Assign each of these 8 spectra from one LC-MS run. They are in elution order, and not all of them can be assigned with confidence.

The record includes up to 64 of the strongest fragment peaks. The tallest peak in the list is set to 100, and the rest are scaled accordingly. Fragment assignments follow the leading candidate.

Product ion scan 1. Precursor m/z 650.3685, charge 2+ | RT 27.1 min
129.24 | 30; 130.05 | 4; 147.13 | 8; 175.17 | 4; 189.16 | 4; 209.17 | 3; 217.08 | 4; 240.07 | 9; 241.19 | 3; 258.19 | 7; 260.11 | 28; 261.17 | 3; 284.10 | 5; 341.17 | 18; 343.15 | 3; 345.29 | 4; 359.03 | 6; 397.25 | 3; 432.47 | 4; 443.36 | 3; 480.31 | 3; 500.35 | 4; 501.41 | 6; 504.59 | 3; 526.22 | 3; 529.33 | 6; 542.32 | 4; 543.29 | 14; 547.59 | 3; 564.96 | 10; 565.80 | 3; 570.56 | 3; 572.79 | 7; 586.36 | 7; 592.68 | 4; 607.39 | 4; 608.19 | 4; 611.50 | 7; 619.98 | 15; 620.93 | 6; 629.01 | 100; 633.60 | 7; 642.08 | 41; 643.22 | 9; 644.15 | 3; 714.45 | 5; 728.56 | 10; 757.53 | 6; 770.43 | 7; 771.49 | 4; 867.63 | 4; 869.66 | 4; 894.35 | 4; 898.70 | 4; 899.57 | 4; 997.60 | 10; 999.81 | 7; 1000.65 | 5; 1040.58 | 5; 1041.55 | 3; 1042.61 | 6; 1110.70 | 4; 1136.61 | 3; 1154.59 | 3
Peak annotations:
| m/z | ion |
|---|---|
| 147.13 | y1 +K |
| 260.11 | y2 +L |
| 543.29 | y5 +PAD |
| 714.45 | y6 +K(+43.01) |
| 1042.61 | y10 |
| 258.19 | b2 +KE |
| 529.33 | b5 +TGI |
| 586.36 | b6 +G |
| 757.53 | b7 +K(+43.01) |
| 1040.58 | b10 +PAD |
| 129.24 | y1-H2O |
| 526.22 | y5-NH3 |
| 1154.59 | y11-NH3 |
| 240.07 | b2-H2O |
| 341.17 | b3-H2O |
| 1136.61 | b11-NH3 |
| 501.41 | a5 |
| 1041.55 | b10 M+1 |
Matches:
1. KETGIGK(+43.01)PADLK (probable)

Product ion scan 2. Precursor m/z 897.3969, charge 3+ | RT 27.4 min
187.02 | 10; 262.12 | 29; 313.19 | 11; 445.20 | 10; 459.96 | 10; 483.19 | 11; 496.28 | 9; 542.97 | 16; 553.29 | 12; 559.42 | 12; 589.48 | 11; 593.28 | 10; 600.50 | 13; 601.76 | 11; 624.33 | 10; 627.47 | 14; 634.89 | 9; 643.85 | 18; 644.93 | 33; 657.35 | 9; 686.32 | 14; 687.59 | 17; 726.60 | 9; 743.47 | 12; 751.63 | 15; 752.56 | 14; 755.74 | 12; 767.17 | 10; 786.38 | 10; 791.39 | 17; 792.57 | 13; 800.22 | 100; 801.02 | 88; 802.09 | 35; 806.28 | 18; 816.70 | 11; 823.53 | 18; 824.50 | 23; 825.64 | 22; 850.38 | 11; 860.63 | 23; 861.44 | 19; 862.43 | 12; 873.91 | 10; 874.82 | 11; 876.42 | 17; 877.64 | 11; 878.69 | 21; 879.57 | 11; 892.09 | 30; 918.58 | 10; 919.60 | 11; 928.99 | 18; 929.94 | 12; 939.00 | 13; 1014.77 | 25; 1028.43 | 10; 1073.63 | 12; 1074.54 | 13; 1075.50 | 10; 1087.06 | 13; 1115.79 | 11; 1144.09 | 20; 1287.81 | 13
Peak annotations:
| m/z | ion |
|---|---|
| 262.12 | y2 +SR |
| 919.60 | y8 |
| 800.22 | y16++ |
| 850.38 | y17++ +V |
| 878.69 | y18++ +G |
| 928.99 | y19++ +T |
| 1014.77 | y21++ +GN |
| 873.91 | y28+++ |
| 786.38 | b19++ |
Matches:
1. AGEM(+15.99)GGGSGNTGVPGASPAAEGNKN(+0.98)QDSR (unlikely)
2. AGEM(+15.99)GGGSGNTGVPGASPAAEGN(+0.98)KNQDSR (unlikely)
3. AGEM(+15.99)GGGSGNTGVPGASPAAEGNKNQ(+0.98)DSR (unlikely)
The fragments leave the site open.

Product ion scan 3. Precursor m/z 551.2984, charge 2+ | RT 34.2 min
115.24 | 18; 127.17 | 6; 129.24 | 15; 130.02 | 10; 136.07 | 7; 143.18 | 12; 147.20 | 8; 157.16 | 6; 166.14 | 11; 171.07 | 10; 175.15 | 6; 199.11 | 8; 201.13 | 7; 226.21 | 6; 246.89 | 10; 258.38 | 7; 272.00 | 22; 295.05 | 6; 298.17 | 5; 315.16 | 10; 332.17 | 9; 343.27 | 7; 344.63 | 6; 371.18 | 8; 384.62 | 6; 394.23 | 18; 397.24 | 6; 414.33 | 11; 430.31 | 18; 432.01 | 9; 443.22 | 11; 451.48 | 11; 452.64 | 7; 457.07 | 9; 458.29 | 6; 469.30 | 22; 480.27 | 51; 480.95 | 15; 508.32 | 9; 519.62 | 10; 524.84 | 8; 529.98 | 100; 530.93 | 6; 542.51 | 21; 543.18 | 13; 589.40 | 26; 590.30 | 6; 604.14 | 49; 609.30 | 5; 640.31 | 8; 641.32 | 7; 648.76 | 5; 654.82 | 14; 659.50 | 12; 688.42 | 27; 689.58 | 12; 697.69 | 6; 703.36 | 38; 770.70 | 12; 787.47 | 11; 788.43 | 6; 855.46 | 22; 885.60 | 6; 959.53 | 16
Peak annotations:
| m/z | ion |
|---|---|
| 147.20 | y1 +K |
| 332.17 | y3 +GQ |
| 589.40 | y5 +KE |
| 688.42 | y6 +V |
| 787.47 | y7 +V |
| 394.23 | y7++ |
| 959.53 | y9 +GD |
| 480.27 | y9++ |
| 143.18 | b1 +(+43.01)-V |
| 315.16 | b3 +GD |
| 414.33 | b4 +V |
| 443.22 | y4-H2O |
| 885.60 | y8-NH3 |
| 298.17 | b3-NH3 |
| 397.24 | b4-NH3 |
| 115.24 | a1 |
| 542.51 | prec-H2O++ |
| 590.30 | y5 M+1 |
| 689.58 | y6 M+1 |
| 788.43 | y7 M+1 |
Matches:
1. (+43.01)-VGDVVKEGQK (likely)

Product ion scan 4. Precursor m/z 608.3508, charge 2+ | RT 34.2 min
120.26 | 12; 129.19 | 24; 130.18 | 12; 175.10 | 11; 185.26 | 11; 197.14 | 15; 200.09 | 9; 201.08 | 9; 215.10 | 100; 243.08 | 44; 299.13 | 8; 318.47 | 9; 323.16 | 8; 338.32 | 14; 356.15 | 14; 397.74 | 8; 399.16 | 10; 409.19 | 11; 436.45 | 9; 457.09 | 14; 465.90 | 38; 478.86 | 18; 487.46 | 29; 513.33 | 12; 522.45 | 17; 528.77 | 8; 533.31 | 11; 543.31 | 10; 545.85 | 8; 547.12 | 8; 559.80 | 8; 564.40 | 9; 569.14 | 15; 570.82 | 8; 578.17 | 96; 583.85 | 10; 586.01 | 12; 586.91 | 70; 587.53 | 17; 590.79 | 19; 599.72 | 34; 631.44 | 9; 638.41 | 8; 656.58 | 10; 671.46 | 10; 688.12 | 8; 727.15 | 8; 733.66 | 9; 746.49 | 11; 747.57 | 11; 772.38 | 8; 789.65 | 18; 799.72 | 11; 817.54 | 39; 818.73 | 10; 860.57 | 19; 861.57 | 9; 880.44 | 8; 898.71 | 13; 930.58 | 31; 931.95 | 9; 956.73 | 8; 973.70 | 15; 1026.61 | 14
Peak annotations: no ion series assigned
Matches: not identified

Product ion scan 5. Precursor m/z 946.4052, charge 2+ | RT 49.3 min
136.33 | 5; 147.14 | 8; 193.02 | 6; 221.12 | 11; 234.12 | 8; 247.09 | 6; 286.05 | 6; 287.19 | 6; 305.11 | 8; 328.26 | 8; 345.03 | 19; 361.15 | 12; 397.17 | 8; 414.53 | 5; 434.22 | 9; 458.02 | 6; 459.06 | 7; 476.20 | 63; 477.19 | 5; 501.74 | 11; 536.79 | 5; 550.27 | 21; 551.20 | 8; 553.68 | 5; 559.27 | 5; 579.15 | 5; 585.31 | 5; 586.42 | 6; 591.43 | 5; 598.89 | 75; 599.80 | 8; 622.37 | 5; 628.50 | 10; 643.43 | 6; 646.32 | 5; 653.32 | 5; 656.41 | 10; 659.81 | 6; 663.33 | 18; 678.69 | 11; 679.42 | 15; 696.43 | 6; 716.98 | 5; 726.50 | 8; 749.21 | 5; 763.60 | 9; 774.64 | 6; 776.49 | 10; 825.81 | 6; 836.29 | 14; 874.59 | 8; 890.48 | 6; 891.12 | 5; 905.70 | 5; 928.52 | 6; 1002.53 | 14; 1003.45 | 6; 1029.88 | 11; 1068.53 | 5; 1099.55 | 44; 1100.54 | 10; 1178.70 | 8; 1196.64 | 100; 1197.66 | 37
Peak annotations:
| m/z | ion |
|---|---|
| 147.14 | y1 +K |
| 234.12 | y2 +S |
| 305.11 | y3 +A |
| 434.22 | y4 +E |
| 663.33 | y6 +ND |
| 776.49 | y7 +L |
| 1002.53 | y9 +PE |
| 501.74 | y9++ |
| 1099.55 | y10 +P |
| 550.27 | y10++ |
| 1196.64 | y11 +P |
| 598.89 | y11++ |
| 656.41 | y12++ +D |
| 836.29 | y15++ +MN(+0.98)N |
| 221.12 | b2 +GY |
| 890.48 | b8 |
| 646.32 | y6-NH3 |
| 1003.45 | y9 M+1 |
| 1100.54 | y10 M+1 |
| 1197.66 | y11 M+1 |
Matches:
1. GYMN(+0.98)NDPPPELNDEASK (possible)
2. GYMNN(+0.98)DPPPELNDEASK (possible)
The fragments leave the site open.

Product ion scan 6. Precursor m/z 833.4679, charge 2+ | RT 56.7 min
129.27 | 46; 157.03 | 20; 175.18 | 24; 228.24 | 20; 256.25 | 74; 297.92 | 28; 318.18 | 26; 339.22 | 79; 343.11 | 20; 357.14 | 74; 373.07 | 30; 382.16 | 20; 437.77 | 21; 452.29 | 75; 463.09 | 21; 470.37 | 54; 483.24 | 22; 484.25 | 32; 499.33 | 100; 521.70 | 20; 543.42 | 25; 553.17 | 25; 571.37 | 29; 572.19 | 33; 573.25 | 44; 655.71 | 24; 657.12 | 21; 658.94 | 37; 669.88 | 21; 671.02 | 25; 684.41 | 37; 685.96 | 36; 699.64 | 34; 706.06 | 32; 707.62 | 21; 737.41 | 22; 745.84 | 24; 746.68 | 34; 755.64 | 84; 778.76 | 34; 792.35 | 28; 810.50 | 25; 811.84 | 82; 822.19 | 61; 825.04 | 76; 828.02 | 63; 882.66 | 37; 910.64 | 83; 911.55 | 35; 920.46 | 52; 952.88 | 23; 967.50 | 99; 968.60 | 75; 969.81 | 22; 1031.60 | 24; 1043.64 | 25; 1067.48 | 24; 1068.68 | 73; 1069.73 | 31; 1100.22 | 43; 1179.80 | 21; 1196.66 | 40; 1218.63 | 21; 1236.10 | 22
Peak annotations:
| m/z | ion |
|---|---|
| 175.18 | y1 +R |
| 499.33 | y4 +PVQ |
| 684.41 | y6 +GK |
| 910.64 | y8 +PE |
| 967.50 | y9 +G |
| 484.25 | y9++ |
| 1068.68 | y10 +T |
| 1196.66 | y11 +Q |
| 655.71 | y12++ +L |
| 706.06 | y13++ +T |
| 755.64 | y14++ +V |
| 157.03 | b1 +(+43.01)-L |
| 256.25 | b2 +V |
| 357.14 | b3 +T |
| 470.37 | b4 +L |
| 699.64 | b6 +QT |
| 339.22 | b3-H2O |
| 452.29 | b4-H2O |
| 129.27 | a1 |
| 228.24 | a2 |
| 746.68 | b14++ or y14-H2O++ |
| 911.55 | y8 M+1 |
| 968.60 | y9 M+1 |
| 1069.73 | y10 M+1 |
Matches:
1. (+43.01)-LVTLQTGPEGKPVQR (probable)

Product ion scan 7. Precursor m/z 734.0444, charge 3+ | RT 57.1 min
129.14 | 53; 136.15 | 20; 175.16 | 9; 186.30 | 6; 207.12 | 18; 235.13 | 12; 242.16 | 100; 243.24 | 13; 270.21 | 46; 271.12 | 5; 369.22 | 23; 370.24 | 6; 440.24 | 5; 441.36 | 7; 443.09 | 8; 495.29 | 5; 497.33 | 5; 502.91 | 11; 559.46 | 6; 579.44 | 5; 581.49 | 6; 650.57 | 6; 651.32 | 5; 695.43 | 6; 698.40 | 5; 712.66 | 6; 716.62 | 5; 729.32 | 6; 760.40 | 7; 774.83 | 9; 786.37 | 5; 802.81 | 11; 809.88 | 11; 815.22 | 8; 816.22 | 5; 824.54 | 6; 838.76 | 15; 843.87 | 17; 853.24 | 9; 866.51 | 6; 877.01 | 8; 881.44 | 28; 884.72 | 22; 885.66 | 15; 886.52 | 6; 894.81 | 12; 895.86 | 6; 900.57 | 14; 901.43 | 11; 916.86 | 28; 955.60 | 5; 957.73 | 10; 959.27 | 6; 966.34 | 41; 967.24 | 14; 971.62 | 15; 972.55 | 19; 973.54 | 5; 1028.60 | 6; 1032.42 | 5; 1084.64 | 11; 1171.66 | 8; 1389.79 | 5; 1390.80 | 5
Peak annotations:
| m/z | ion |
|---|---|
| 175.16 | y1 +R |
| 579.44 | y4 +QYL |
| 884.72 | y7 +PHA |
| 971.62 | y8 +S |
| 1084.64 | y9 +L |
| 1171.66 | y10 +S |
| 1389.79 | y12 +SM |
| 695.43 | y12++ |
| 916.86 | y17++ |
| 966.34 | y18++ +V |
| 270.21 | b2 +(+57.02)-VI |
| 369.22 | b3 +V |
| 440.24 | b4 +A |
| 497.33 | b5 +G |
| 815.22 | y14-H2O++ |
| 698.40 | b14-H2O++ |
| 129.14 | a1 |
| 242.16 | a2 |
| 802.81 | b16-H2O++ or b16-NH3++ |
| 136.15 | imm. Y |
| 370.24 | b3 M+1 |
| 885.66 | y7 M+1 |
| 1390.80 | y12 M+1 |
Matches:
1. (+57.02)-VIVAGGQESMSLSPHAQYLR (likely)

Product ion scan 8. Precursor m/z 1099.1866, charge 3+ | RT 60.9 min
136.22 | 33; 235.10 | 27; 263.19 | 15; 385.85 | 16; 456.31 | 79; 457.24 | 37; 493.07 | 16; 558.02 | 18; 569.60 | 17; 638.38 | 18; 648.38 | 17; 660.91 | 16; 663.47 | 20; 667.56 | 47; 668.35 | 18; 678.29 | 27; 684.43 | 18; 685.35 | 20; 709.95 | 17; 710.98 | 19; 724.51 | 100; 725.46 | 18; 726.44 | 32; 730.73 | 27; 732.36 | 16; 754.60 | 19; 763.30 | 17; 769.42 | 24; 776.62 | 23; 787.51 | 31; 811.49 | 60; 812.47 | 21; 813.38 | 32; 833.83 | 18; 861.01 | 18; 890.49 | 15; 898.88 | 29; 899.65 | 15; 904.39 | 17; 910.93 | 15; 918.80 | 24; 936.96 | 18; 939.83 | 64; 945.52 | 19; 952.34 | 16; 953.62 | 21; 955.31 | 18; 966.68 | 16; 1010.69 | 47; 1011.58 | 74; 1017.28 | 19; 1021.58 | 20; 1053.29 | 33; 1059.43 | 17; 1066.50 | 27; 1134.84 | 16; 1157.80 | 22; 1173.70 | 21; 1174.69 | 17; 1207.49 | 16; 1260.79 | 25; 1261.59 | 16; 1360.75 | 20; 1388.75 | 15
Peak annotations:
| m/z | ion |
|---|---|
| 456.31 | y4 |
| 667.56 | y6 +PN |
| 724.51 | y7 +G |
| 811.49 | y8 +S |
| 1010.69 | y10 +AQ |
| 1173.70 | y11 +Y |
| 1260.79 | y12 +S |
| 1388.75 | y13 +Q |
| 730.73 | y14++ +A |
| 939.83 | y18++ |
| 1011.58 | y28+++ |
| 263.19 | b2 +VY |
| 1021.58 | b9 |
| 918.80 | b16++ |
| 136.22 | imm. Y |
| 725.46 | y7 M+1 |
| 812.47 | y8 M+1 |
| 1174.69 | y11 M+1 |
Matches:
1. VYGQQQVM(+15.99)AHQMSISMAQSYAQSGPNPALR with an M+1 precursor (likely)

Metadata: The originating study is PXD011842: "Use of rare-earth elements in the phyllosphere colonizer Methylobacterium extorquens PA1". Sample origin: Methylorubrum extorquens PA1. Sample details: strain: PA1; material: bacterial cells. The protease used was trypsin. For these measurements the instrument was Orbitrap Fusion and fragmentation was done by HCD. Fragment masses are of low resolution, good to about 0.5 m/z.